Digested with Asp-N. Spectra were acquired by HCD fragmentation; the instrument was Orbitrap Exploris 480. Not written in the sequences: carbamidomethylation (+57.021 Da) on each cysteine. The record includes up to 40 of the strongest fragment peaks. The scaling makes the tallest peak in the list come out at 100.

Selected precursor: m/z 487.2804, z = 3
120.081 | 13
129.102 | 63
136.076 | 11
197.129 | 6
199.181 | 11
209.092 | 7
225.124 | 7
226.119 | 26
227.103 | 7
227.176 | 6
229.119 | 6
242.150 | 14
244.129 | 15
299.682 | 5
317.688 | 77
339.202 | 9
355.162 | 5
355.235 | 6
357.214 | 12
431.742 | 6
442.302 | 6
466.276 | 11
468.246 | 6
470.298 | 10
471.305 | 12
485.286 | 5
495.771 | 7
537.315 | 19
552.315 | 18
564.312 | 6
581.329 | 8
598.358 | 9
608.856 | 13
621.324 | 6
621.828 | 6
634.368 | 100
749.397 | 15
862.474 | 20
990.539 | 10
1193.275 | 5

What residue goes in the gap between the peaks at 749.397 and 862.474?
The two peaks differ by 113.077; this matches leucine or isoleucine (L/I), residue mass 113.084.

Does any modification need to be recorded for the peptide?
Negative.

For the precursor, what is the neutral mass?
1458.819 Da, the result of (m/z minus 1.00728) times 3.

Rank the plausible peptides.
DKLLQLDPAKRY - firm

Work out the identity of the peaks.
466.276 y3; 537.315 y4; 634.368 y5; 317.688 y5^2; 749.397 y6; 862.474 y7; 431.742 y7^2; 990.539 y8; 495.771 y8^2; 552.315 y9^2; 608.856 y10^2; 244.129 b2; 357.214 b3; 470.298 b4; 598.358 b5; 299.682 b5^2; 226.119 b2-H2O; 227.103 b2-NH3; 339.202 b3-H2O; 581.329 b5-NH3; 442.302 a4; 199.181 int(LL-CO); 227.176 int(LL); 229.119 int(LD); 242.150 int(LQ); 355.235 int(LLQ); 136.076 imm(Y)

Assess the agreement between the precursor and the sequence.
The theoretical m/z is 487.2804, which gives an error of -0.1 ppm.

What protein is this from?
Cyclin-dependent kinase 9 (LOC113505617, A0A7E5WUI6), residues 320 to 331.

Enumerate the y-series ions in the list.
y3, y4, y5, y6, y7, y8, y9 and y10.

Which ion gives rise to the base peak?
m/z 634.368, ion y5, the last 5 residues (PAKRY), charge 1+.